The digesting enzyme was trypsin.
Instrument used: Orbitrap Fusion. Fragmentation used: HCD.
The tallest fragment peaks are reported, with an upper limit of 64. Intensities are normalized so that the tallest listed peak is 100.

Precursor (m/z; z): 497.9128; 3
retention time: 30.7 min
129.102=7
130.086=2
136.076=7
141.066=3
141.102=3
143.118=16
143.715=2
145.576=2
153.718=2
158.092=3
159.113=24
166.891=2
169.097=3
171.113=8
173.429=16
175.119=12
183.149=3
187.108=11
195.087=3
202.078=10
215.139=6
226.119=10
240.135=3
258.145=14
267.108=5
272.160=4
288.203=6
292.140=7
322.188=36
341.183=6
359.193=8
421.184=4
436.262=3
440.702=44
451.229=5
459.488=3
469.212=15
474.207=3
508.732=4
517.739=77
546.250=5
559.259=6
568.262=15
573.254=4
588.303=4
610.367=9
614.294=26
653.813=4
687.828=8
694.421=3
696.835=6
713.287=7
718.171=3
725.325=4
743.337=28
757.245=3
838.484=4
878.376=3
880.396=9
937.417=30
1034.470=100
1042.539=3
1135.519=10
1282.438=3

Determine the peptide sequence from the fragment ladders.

A neutral mass of 1490.717 Da follows from the precursor at m/z 497.9128 with charge 3+.

Starting from water plus a proton (19.018), the y series reads from the C-terminus:
y1 175.119: +156.101 = R
y2 322.188: +147.069 = F
y3 451.229: +129.041 = E
y4 614.294: +163.065 = Y
y5 743.337: +129.043 = E
y6 880.396: +137.059 = H
y7 937.417: +57.021 = G
y8 1034.470: +97.053 = P
y9 1135.519: +101.049 = T
Mass difference, last y ion to MH+: 356.20 = a stretch of undetermined residues

These singly charged ions give only part of the sequence: (356.20 Da)TPGHEYEFR.

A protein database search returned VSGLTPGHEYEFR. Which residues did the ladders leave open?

The gap of 356.20 is VSGL, calculated 356.206.
Whole peptide: calculated 1490.715 Da, measured 1490.717.

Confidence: confident
Matched peaks: 175.119 [y1] | 322.188 [y2] | 451.229 [y3] | 226.119 [y3(2+)] | 614.294 [y4] | 743.337 [y5] | 880.396 [y6] | 440.702 [y6(2+)] | 937.417 [y7] | 469.212 [y7(2+)] | 1034.470 [y8] | 517.739 [y8(2+)] | 1135.519 [y9] | 568.262 [y9(2+)] | 696.835 [y12(2+)] | 187.108 [b2] | 158.092 [y1-NH3] | 725.325 [y5-H2O] | 508.732 [y8-H2O(2+)] | 559.259 [y9-H2O(2+)] | 687.828 [y12-H2O(2+)] | 169.097 [b2-H2O] | 159.113 [a2] | 143.118 [int(GL-CO)] | 171.113 [int(GL)] | 195.087 [int(GH)] | 215.139 [int(LT)] | 240.135 [int(SGL-H2O)] | 258.145 [int(SGL)] | 267.108 [int(HE)] | 272.160 [int(GLT)] | 292.140 [int(PGH)] | 359.193 [int(SGLT)] | 421.184 [int(PGHE)] | 713.287 [int(PGHEYE)] | 136.076 [imm(Y)]